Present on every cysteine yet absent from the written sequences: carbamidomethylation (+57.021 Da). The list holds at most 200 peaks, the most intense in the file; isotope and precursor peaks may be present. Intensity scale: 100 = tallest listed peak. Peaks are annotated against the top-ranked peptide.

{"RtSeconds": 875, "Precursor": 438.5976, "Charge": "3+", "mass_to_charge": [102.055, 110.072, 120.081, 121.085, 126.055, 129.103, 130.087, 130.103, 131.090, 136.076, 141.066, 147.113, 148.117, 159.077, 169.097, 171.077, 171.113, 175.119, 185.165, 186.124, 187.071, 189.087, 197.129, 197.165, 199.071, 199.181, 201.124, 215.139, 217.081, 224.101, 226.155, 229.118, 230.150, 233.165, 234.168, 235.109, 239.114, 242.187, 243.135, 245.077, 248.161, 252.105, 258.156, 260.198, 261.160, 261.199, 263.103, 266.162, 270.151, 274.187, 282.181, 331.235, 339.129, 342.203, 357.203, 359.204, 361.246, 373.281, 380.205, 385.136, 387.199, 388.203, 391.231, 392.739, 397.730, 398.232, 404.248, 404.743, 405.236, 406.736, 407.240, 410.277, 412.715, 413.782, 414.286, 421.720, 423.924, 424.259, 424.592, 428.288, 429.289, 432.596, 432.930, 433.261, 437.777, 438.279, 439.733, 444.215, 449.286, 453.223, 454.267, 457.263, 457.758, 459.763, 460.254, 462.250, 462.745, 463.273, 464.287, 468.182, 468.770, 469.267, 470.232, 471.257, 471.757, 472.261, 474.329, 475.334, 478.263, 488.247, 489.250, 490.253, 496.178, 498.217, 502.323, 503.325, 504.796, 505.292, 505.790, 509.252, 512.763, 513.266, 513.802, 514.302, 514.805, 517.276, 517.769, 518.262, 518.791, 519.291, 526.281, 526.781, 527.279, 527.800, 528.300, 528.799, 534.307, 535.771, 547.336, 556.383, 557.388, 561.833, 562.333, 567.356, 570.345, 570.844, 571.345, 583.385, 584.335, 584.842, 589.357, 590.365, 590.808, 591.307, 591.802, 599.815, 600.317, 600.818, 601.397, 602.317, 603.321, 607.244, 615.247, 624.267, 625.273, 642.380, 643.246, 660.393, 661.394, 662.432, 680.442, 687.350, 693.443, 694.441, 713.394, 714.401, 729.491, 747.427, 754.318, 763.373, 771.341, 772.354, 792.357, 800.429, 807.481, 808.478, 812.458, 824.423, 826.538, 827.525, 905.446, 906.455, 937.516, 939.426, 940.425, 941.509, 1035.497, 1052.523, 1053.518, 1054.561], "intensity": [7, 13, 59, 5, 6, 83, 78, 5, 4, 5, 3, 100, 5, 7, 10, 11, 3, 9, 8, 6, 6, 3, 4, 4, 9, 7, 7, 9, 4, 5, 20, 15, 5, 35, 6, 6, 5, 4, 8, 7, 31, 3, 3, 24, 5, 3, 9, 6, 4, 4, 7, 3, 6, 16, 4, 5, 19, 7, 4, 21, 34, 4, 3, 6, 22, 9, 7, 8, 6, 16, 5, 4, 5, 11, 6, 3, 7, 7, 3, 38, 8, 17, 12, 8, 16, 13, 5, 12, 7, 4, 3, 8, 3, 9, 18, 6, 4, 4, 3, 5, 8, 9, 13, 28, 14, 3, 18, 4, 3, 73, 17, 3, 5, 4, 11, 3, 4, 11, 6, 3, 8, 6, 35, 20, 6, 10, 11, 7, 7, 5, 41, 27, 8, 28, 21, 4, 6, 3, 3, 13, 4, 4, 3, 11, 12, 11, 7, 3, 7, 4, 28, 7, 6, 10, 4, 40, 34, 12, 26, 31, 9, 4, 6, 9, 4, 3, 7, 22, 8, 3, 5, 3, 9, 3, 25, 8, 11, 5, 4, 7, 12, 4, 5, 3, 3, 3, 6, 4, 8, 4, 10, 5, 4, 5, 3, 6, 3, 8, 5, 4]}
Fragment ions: 102.06 -> E immonium, 129.10 -> y(1)-H2O, 130.09 -> y(1)-NH3, 131.09 -> y(1)-NH3 isotope, 147.11 -> y(1), 148.12 -> y(1) isotope, 242.19 -> y(2)-H2O, 258.16 -> b(2), 260.20 -> y(2), 261.20 -> y(2) isotope, 342.20 -> VEL internal, 357.20 -> b(6)++, 359.20 -> a(3), 373.28 -> y(3), 387.20 -> b(3), 388.20 -> b(3) isotope, 397.73 -> b(7)-H2O++, 398.23 -> b(7)-H2O++ isotope, 406.74 -> b(7)++, 407.24 -> b(7)++ isotope, 432.60 -> p-H2O+++, 432.93 -> p-H2O+++ isotope, 433.26 -> p-H2O+++ 2nd isotope, 454.27 -> PKVE internal, 460.25 -> a(4), 462.25 -> b(8)-H2O++, 462.75 -> b(8)-NH3++, 470.23 -> b(4)-H2O, 471.26 -> b(8)++, 471.76 -> b(8)++ isotope, 472.26 -> b(8)++ 2nd isotope, 488.25 -> b(4), 489.25 -> b(4) isotope, 490.25 -> b(4) 2nd isotope, 502.32 -> y(4), 503.33 -> y(4) isotope, 518.79 -> b(9)-H2O++, 519.29 -> b(9)-H2O++ isotope, 527.80 -> b(9)++, 528.30 -> b(9)++ isotope, 528.80 -> b(9)++ 2nd isotope, 583.39 -> y(5)-H2O, 584.34 -> b(10)++, 584.84 -> b(10)++ isotope, 601.40 -> y(5), 713.39 -> b(6), 714.40 -> b(6) isotope, 729.49 -> y(6), 812.46 -> b(7), 826.54 -> y(7), 941.51 -> b(8)
Candidate: RTETPKVELIK
Certainty: confident, 99%
Lower-ranked matches: none close
Modifications: none; Chemical formula: C58H104N16O18; Calculated mass: 1312.7715 Da; Share of listed intensity explained: 38%; Bond coverage: 9 of 10; Protein match: ParB family protein (VC_A1114, Q9KKJ3); Residues: 277-287; Species: Vibrio cholerae; Residues whose order the peaks leave open: R1-T2
Likely co-fragmented peptide: LFDENHKPAIK, 3+, precursor 437.91. Ions: 261.16 -> b(2), 331.24 -> y(3), 428.29 -> y(4), 556.38 -> y(5), 693.44 -> y(6), 807.48 -> y(7), 1052.52 -> b(9)

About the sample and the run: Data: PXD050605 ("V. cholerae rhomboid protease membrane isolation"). This one is from Vibrio cholerae O1 biovar El Tor str. N16961. Proteolysis: trypsin. Data acquired on Orbitrap Fusion Lumos.